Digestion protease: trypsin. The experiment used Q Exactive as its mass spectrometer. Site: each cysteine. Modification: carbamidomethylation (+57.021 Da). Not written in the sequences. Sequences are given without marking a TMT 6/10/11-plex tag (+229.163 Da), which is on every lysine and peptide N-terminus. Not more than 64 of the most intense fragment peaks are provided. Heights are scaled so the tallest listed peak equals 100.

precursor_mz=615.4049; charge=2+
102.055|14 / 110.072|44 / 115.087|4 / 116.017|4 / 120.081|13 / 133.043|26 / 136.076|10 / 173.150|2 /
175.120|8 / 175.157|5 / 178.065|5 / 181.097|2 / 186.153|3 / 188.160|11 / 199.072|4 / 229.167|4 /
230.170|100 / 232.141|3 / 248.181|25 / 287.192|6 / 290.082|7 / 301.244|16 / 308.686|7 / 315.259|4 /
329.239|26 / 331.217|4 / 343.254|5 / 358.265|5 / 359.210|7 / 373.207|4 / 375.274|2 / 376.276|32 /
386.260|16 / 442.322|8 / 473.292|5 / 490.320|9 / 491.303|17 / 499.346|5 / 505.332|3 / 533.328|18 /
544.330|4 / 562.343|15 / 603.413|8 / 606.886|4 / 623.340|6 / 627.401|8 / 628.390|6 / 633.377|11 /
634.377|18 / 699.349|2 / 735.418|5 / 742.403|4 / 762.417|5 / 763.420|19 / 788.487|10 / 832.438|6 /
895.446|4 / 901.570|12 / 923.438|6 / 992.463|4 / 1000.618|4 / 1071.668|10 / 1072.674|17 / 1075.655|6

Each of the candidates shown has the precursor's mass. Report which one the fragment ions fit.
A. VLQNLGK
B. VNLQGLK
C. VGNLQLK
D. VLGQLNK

The answer is D. Matching b and y ions: 5 for A, 3 for B, 4 for C and 9 for D.

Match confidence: high, 99%
Fragment annotation:
  230.170 tag ion
  376.276 y1
  329.239 b1
  301.244 a1
  901.570 y6
  788.487 y5
  490.320 y2
  627.401 b4
  442.322 b2
  603.413 y3
  358.265 y1-H2O
  473.292 y2-NH3
  499.346 b3
  606.886 p-NH3(2+)
Likely interfering peptide: GVFTECCEAADK, 3+, precursor 615.64. Ions: b2 386.260, y2 491.303, b3 533.328, y3 562.343, y4 633.377, b4 634.377, y5 762.417, b5 763.420